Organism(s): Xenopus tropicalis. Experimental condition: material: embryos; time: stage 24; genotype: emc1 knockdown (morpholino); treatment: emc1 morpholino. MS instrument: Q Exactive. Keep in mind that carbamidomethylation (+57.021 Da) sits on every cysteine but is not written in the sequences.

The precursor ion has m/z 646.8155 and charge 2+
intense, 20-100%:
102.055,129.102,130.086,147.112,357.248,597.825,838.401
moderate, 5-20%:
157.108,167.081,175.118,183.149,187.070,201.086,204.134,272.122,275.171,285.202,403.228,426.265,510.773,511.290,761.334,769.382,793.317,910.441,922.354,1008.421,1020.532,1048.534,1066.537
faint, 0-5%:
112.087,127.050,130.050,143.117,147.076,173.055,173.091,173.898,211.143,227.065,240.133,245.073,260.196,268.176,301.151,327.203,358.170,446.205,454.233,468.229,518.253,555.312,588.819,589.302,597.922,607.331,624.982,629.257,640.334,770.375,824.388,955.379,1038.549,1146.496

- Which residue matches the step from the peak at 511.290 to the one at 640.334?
  A difference of 129.044 is observed; it matches glutamate (E), residue mass 129.043.

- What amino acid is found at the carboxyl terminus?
  K = lysine.

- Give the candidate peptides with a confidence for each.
  RKPEEES[Phospho]PLK
Confidence: 99%

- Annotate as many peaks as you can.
  102.055: imm. E
112.087: imm. R-NH3
129.102: y1-H2O
130.086: y1-NH3
147.112: y1
183.149: int(PL-CO)
211.143: int(PL)
260.196: y2
268.176: b2-NH3
285.202: b2
357.248: y3
426.265: y4-H3PO4
468.229: b8-H3PO4²⁺
511.290: b4
555.312: y5-H3PO4
597.825: precursor-H3PO4²⁺
640.334: b5
769.382: b6
770.375: b6+i
838.401: b7-H3PO4
910.441: y8-H3PO4
1008.421: y8
1038.549: y9-H3PO4
1048.534: b9-H3PO4
1146.496: b9

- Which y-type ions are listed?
  y1, y2, y3 and y8.

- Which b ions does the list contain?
  b2, b4, b5, b6 and b9.

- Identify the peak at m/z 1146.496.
  The m/z 1146.496 peak is b9, meaning the first 9 residues (RKPEEESPL), charge 1+.

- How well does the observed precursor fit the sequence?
  Compared with the calculated m/z (646.8159), the error amounts to -0.7 ppm.